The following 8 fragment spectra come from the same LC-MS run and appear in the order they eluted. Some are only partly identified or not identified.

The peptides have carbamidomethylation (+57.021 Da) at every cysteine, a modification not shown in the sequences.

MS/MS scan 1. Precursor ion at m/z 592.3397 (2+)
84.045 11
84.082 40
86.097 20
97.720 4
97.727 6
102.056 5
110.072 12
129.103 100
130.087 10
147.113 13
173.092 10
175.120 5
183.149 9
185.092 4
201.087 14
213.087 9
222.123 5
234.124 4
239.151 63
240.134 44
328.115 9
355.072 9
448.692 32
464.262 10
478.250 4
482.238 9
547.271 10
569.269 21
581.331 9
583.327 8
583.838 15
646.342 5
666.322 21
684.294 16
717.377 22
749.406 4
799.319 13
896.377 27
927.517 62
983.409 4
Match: QKPIAVEAAEK
P(correct): 90%
Runners-up: none in contention
PTMs: none
Theoretical neutral mass: 1182.6608 Da
Share of listed intensity explained: 61%
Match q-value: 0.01
Fragment assignments:
- E-H2O immonium, 84.05
- K-NH3 immonium, 84.08
- L/I immonium, 86.10
- E immonium, 102.06
- y1-H2O+, 129.10
- y1-NH3+, 130.09
- y1+, 147.11
- b2-H2O+, 239.15
- b2-NH3+, 240.13
- y9++, 464.26
- y5+, 547.27
- internal-PIAVEA, 581.33
- y6+, 646.34
- y7+, 717.38
- y9+, 927.52

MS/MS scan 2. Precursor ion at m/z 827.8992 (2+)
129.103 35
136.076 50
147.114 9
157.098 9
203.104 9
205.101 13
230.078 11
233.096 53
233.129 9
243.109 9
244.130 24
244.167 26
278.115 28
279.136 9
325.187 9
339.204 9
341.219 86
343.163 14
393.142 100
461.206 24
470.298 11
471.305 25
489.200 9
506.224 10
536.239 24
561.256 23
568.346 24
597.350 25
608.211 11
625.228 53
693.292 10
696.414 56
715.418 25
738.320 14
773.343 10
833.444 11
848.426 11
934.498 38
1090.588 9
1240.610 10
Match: STSSSDGVTYDITPPK
P(correct): 90%
Runners-up: none in contention
PTMs: none
Theoretical neutral mass: 1653.7734 Da
Share of listed intensity explained: 28%
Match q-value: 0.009
Fragment assignments:
- y1-H2O+, 129.10
- Y immonium, 136.08
- y1+, 147.11
- y2+, 244.17
- y3+, 341.22
- y7+, 833.44
- y8+, 934.50
- y10+, 1090.59

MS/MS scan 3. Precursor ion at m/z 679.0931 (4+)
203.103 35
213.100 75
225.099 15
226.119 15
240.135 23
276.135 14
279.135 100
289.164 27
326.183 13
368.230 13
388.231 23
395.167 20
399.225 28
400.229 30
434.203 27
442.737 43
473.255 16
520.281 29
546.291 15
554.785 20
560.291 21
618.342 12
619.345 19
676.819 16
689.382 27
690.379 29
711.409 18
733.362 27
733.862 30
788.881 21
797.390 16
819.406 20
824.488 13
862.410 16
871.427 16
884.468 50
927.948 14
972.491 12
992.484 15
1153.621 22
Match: no peptide assigned

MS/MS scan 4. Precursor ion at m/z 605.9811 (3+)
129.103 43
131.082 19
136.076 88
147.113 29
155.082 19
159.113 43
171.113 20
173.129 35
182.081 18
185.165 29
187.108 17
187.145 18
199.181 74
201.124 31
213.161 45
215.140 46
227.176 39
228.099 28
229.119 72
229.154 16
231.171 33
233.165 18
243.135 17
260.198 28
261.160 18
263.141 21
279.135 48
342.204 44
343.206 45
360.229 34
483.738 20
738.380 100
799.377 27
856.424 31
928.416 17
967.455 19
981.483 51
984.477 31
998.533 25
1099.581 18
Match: GTSVDGSLTFIPHEDLK
P(correct): 90%
Runners-up: none in contention
PTMs: none
Theoretical neutral mass: 1814.9050 Da
Share of listed intensity explained: 21%
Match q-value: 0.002
Fragment assignments:
- y1-H2O+, 129.10
- a2+, 131.08
- y1+, 147.11
- b3-H2O+, 228.10
- y2+, 260.20
- y6+, 738.38
- y8+, 998.53
- y9+, 1099.58

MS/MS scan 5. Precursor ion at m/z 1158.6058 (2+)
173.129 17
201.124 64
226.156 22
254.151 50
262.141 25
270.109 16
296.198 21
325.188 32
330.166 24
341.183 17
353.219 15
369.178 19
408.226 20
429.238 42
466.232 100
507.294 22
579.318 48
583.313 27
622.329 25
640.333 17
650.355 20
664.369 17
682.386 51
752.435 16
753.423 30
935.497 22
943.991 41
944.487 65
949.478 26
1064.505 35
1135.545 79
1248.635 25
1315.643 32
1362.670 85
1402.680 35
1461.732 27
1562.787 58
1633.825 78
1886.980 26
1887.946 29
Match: none found

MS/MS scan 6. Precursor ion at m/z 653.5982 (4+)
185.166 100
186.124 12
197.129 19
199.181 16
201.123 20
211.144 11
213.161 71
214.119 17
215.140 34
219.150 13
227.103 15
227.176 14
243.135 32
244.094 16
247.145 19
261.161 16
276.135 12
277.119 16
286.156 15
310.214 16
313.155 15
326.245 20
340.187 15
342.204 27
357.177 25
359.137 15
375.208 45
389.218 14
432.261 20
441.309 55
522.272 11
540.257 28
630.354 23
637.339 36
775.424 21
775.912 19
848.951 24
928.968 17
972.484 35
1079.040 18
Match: VLLENVSCFEDSLRDKELGFLK
P(correct): 90%
Runners-up: none in contention
PTMs: only the fixed ones
Theoretical neutral mass: 2610.3363 Da
Share of listed intensity explained: 34%
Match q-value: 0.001
Fragment assignments:
- a2+, 185.17
- b2+, 213.16
- b3+, 326.25
- internal-LEN, 357.18
- y13++, 775.42
- y14++, 848.95
- y15++, 928.97
- y16++, 972.48
- y18++, 1079.04

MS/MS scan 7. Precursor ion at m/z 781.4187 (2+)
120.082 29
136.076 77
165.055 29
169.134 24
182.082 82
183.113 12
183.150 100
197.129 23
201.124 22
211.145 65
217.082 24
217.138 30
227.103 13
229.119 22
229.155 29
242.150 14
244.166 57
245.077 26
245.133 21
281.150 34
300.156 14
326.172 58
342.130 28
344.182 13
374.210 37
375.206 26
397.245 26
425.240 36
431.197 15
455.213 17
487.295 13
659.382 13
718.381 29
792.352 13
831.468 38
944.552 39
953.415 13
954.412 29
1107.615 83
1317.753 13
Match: none found

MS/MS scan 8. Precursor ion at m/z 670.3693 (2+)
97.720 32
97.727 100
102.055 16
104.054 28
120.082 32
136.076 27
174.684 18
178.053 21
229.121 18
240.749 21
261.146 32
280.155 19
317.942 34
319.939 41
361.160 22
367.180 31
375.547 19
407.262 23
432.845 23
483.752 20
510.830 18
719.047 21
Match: not identified

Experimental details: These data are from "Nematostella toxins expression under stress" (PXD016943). The sample comes from Nematostella vectensis. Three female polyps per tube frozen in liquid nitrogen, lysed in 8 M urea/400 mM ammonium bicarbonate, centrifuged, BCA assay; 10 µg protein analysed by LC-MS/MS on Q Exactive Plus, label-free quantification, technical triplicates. Conditions of this sample: material: whole polyps (3 females pooled); strain: North Carolina population; treatment: control (20 °C, normal conditions). Digestion was done with trypsin. Acquired with HCD fragmentation.